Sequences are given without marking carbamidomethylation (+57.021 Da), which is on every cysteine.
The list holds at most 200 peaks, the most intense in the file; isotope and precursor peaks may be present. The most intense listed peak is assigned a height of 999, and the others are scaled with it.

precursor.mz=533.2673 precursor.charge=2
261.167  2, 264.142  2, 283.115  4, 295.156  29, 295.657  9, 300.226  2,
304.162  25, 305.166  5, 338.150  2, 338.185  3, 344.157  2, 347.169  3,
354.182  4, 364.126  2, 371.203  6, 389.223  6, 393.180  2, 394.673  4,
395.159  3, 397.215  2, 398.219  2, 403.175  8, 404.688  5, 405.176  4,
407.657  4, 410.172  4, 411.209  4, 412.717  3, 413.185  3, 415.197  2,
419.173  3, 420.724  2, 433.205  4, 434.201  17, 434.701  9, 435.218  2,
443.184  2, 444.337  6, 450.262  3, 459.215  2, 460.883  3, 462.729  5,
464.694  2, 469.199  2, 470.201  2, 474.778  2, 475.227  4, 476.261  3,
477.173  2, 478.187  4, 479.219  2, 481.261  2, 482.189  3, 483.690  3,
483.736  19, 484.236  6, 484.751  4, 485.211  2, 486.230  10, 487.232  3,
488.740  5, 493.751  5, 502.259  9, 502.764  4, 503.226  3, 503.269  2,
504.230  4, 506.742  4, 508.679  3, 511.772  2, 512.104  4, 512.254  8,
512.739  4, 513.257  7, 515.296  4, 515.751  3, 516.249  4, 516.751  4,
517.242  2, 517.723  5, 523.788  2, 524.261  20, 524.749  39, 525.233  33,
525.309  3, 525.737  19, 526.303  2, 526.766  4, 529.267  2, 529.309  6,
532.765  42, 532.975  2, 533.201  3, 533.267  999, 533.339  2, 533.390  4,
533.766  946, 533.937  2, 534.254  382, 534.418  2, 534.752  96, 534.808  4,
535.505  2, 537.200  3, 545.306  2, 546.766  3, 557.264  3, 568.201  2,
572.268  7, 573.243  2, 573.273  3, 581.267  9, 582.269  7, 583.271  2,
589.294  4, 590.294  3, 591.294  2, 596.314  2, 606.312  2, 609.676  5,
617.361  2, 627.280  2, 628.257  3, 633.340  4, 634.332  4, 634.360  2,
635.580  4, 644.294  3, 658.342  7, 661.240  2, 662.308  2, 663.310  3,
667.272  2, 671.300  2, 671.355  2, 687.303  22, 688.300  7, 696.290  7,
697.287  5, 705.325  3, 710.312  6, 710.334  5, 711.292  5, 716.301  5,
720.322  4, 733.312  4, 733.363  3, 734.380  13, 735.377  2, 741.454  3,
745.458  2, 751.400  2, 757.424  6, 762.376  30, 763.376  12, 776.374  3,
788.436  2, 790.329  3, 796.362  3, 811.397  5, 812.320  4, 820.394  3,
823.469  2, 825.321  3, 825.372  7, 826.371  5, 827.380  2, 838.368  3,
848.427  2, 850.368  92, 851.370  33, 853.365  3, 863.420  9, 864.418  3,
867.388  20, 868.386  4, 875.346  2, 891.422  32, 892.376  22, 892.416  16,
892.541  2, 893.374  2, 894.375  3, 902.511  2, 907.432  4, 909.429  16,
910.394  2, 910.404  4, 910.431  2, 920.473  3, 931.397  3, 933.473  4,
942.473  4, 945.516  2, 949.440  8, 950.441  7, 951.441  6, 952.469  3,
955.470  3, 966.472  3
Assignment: VVYDREER (confidence 98%)
Elemental formula: C45H72N14O16; Mass error: -4.7 ppm; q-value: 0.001
Interpreted peaks:
m/z 304.162: y2
m/z 433.205: y3
m/z 295.156: y4²⁺
m/z 867.388: y6
m/z 434.201: y6²⁺
m/z 966.472: y7
m/z 483.736: y7²⁺
m/z 633.340: b5
m/z 762.376: b6
m/z 891.422: b7
m/z 415.197: y3-H2O
m/z 687.303: y5-NH3
m/z 344.157: y5-NH3²⁺
m/z 850.368: y6-NH3
m/z 949.440: y7-NH3
m/z 475.227: y7-NH3²⁺
m/z 734.380: a6
m/z 524.261: precursor-H2O²⁺
m/z 524.749: precursor-NH3²⁺
m/z 533.267: precursor²⁺
m/z 295.657: y4²⁺ M+1
m/z 305.166: y2 M+1
m/z 434.701: y6²⁺ M+1
m/z 484.236: y7²⁺ M+1
m/z 533.766: precursor²⁺ M+1
m/z 688.300: y5-NH3 M+1
m/z 735.377: a6 M+1
m/z 763.376: b6 M+1
m/z 851.370: y6-NH3 M+1
m/z 868.386: y6 M+1
m/z 950.441: y7-NH3 M+1
m/z 951.441: y7-NH3 M+2
Likely also present: RVDDAYGDR [z=2] - y3 347.169, b3 371.203, b4 486.230, b5 557.264, y5 581.267, b8 892.376, y8 910.394

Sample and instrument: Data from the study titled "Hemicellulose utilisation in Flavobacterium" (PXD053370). Sample: Flavobacterium sp. F52. Conditions of this sample: material: whole cells; medium: minimal A medium with glucose. Cleavage enzyme: trypsin. The instrument used was Orbitrap Fusion.